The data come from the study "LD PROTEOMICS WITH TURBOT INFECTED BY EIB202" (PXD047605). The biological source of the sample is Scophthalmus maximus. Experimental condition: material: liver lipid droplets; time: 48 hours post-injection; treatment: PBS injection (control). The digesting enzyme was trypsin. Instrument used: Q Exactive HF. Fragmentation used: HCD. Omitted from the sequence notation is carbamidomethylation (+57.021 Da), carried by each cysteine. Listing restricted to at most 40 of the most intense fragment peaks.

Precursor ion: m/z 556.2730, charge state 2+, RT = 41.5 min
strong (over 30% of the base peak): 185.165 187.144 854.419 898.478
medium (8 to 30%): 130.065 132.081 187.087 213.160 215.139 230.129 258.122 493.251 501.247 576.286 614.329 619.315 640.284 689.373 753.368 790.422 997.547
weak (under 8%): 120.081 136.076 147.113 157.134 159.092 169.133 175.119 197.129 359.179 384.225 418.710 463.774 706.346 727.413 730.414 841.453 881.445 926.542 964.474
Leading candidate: AWTLM(ox)NFGR
Chance of being right: 99%
Chemical formula: C50H74N14O13S
Theoretical neutral mass: 1110.5280 Da
Precursor error: +3.1 ppm
Cleavages seen: 5 of 8
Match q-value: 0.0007
Residues whose order the peaks leave open: A1-W2, N6-G8
Fragment assignments: 175.119 -> y1, 493.251 -> y4, 640.284 -> y5, 753.368 -> y6, 854.419 -> y7, 258.122 -> b2, 576.286 -> y5-64, 689.373 -> y6-64, 790.422 -> y7-64, 418.710 -> y7-18^2, 230.129 -> a2, 120.081 -> imm. F, 159.092 -> imm. W
Looks chimeric with: IVGNLLYYR (2+), giving 213.160 -> b2, 384.225 -> b4, 501.247 -> y3, 614.329 -> y4, 727.413 -> y5, 841.453 -> y6, 898.478 -> y7, 997.547 -> y8